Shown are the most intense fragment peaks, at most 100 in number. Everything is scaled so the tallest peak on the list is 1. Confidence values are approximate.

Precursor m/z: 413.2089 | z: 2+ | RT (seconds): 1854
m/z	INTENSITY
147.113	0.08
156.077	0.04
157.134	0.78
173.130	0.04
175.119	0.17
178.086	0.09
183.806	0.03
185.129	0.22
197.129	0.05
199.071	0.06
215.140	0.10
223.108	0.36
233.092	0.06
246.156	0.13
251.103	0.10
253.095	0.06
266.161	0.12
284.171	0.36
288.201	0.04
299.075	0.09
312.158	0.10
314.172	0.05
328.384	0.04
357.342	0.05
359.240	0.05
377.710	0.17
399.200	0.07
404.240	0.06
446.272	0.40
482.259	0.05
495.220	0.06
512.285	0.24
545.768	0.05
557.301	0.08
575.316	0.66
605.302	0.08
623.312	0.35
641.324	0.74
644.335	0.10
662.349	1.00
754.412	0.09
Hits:
  YSESLAR 99%
Modifications: none
Calculated monoisotopic mass: 824.4028 Da
Precursor mass error: +0.5 ppm
Precursor neutral mass: 824.403 Da
Peptide ends: one end was not made by the enzyme
Order taken from the database: none
Marked peaks: internal LA-28 at 157.13; y1 at 175.12; internal LA at 185.13; a2 at 223.11; b2-18 at 233.09; y2 at 246.16; b2 at 251.10; y3 at 359.24; y4 at 446.27; y5-18 at 557.30; y5 at 575.32; y6-18 at 644.34; y6 at 662.35

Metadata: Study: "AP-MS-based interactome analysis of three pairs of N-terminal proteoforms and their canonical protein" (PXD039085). Species sampled: Homo sapiens. Recorded for this sample: strain: HEK293T; material: cells (anti-FLAG pull-down from lysate); treatment: bait EIF4A1-FLAG canonical (full-length). Proteolytic enzyme: trypsin. How were the spectra acquired? On Q Exactive HF, using HCD.